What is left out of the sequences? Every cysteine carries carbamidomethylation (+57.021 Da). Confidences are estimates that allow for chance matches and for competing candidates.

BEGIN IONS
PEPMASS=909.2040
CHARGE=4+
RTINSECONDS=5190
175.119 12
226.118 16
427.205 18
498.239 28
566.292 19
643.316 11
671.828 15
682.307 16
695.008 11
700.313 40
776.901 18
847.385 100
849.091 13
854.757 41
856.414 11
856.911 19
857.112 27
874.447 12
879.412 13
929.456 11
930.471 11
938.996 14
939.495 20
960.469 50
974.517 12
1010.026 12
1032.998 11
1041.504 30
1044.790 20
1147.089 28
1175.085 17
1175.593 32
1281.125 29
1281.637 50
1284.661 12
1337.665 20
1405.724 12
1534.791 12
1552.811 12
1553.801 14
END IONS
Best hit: VTVEHPDKLEEKFPQVAATGDGPDIIFW(ox)AHDR, weak
Ions assigned:
y(1)+ 175.12
int(PQ) 226.12
y(3)+ 427.21
y(4)+ 498.24
b(5)+ 566.29
y(10)++ 643.32
y(11)++ 671.83
y(5)-H2O+ 682.31
y(5)+ 700.31
b(13)++ 776.90
y(6)+ 847.39
y(16)++ 879.41
b(16)-NH3++ 930.47
b(16)++ 939.00
b(16)++ iso1 939.50
y(7)+ 960.47
b(17)++ 974.52
b(18)++ 1010.03
y(19)-NH3++ 1033.00
y(19)++ 1041.50
b(22)++ 1175.09
b(22)++ iso1 1175.59
b(24)++ 1281.13
b(24)++ iso1 1281.64
b(25)++ 1337.67
b(12)+ 1405.72
b(13)-H2O+ 1534.79
b(13)+ 1552.81

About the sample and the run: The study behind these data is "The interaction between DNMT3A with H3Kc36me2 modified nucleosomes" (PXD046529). Biological source: Homo sapiens. Experimental condition: material: recombinant DNMT3A1 (1-427) in complex with H3Kc36me2 nucleosomes; treatment: EDC/sulfo-NHS cross-linking; extract: gel bands above DNMT3A1 1-427, tryptic digest. Cleavage enzyme: trypsin. MS used: Orbitrap Fusion Lumos.